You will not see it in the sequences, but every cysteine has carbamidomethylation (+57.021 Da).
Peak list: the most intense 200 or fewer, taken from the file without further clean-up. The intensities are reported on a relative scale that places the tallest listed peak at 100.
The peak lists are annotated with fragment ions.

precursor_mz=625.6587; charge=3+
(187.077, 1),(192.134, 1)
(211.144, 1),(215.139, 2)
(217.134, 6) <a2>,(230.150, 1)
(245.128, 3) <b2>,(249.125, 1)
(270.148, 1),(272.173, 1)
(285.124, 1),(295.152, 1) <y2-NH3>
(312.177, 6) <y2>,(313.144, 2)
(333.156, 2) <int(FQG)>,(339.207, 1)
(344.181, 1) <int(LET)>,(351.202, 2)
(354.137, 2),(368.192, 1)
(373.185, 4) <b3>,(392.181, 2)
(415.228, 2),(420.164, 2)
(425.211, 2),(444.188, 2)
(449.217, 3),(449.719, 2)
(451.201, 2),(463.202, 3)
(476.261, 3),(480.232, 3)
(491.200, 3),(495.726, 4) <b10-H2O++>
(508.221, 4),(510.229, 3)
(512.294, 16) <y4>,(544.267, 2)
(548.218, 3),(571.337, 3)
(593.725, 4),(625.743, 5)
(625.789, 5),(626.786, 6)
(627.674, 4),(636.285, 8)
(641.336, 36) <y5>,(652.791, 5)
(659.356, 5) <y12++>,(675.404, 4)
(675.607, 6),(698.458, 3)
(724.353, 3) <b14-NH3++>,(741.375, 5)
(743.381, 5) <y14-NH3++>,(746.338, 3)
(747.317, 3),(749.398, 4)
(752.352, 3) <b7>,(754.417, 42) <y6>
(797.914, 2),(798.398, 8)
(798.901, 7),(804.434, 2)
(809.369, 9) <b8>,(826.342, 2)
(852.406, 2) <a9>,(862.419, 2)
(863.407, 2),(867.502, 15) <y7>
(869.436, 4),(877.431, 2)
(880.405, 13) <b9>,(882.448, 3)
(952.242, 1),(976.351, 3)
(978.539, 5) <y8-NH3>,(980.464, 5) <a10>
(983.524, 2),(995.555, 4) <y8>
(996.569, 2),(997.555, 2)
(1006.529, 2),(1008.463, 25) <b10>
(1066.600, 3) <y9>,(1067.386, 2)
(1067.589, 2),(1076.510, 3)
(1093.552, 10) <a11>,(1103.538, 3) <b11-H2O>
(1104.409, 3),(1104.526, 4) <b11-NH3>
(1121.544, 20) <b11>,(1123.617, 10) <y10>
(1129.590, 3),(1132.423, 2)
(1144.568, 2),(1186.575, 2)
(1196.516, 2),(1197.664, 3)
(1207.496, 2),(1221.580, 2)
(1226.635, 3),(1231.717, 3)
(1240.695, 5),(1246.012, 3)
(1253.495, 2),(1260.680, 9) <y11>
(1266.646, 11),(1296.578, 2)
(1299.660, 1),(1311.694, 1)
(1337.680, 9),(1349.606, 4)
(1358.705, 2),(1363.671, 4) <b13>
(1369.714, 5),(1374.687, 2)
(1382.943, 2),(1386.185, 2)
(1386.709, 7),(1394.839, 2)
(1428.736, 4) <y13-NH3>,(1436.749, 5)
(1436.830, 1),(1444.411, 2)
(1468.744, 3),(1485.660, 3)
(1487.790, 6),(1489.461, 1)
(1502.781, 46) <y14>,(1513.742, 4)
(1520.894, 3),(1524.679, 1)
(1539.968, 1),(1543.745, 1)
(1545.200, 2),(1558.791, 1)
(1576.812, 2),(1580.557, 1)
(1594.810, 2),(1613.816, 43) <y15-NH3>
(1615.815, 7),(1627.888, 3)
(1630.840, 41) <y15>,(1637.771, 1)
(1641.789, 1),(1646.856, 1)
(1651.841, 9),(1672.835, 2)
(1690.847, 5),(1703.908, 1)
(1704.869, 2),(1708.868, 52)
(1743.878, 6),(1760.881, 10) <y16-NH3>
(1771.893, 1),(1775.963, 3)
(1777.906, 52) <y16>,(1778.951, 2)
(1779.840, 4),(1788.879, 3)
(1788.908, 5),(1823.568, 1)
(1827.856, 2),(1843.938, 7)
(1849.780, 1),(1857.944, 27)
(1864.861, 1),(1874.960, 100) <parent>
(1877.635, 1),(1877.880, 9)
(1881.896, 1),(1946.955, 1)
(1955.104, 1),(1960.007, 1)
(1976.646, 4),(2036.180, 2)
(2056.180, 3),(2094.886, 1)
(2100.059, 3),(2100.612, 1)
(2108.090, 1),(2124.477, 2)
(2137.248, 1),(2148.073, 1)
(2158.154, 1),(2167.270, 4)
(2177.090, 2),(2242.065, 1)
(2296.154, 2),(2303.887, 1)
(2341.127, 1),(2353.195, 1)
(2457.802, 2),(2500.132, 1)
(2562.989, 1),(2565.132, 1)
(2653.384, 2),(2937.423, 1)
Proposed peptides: {"PFQGQGHGAQLLETVHR": "very high, 99%"}
Mods: none | Monoisotopic mass: 1873.9547 Da | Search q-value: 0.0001 | Source protein: Histone acetyltransferase type B catalytic subunit (Hat1, Q8BY71) | Observed mass: 1873.954 Da

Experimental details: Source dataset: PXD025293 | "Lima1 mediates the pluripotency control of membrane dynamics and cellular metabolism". Sample origin: Mus musculus. Experimental condition: treatment: proximity-dependent biotinylation of Lima1 interactors; extract: anti-biotin antibody enrichment of biotinylated peptides. The protein sample was treated with trypsin for digestion. Data were collected on timsTOF Pro. The software merged each recognised isotope cluster into one peak at charge 1.